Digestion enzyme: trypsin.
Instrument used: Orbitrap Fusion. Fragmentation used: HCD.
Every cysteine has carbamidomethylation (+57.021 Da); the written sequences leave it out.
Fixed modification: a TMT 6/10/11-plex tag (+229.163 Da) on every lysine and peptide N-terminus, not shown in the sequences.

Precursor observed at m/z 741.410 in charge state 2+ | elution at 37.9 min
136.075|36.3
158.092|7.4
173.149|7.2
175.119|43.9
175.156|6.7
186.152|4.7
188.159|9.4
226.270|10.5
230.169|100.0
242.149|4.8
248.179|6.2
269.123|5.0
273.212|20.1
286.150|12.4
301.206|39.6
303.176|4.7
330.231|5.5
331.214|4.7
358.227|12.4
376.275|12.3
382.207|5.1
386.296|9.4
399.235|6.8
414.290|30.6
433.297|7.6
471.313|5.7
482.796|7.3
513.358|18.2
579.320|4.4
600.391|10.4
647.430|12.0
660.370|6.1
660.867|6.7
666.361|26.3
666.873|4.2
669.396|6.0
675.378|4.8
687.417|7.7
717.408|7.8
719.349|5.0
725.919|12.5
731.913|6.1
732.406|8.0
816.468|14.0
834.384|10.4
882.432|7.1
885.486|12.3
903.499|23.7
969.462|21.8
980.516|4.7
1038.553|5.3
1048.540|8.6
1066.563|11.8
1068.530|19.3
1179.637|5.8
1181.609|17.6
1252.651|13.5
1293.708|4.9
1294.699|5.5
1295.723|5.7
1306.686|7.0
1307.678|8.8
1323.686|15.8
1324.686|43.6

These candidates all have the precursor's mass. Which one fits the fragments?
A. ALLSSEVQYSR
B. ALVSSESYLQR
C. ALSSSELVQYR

B
Totals of matched b and y ions: 6 for A, 18 for B and 7 for C.

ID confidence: 99%
Peak identities: cleaved tag = 230.169; y1 = 175.119; b1 = 301.206; Y immonium = 136.075; b2 = 414.290; y5 = 666.361; b7 = 903.499; y8 = 969.462; a1 = 273.212; y9 = 1068.530; b3 = 513.358; y10 = 1181.609; b6 = 816.468; y2-NH3 = 286.150; b7-H2O = 885.486; b8 = 1066.563; b4 = 600.391; a2 = 386.296; b10 = 1307.678; b8-H2O = 1048.540; prec-H2O++ = 732.406; b5 = 687.417; y1-NH3 = 158.092; y7 = 882.432; y3-NH3 = 399.235; b9 = 1179.637; internal LQ = 242.149; y2 = 303.176; y4 = 579.320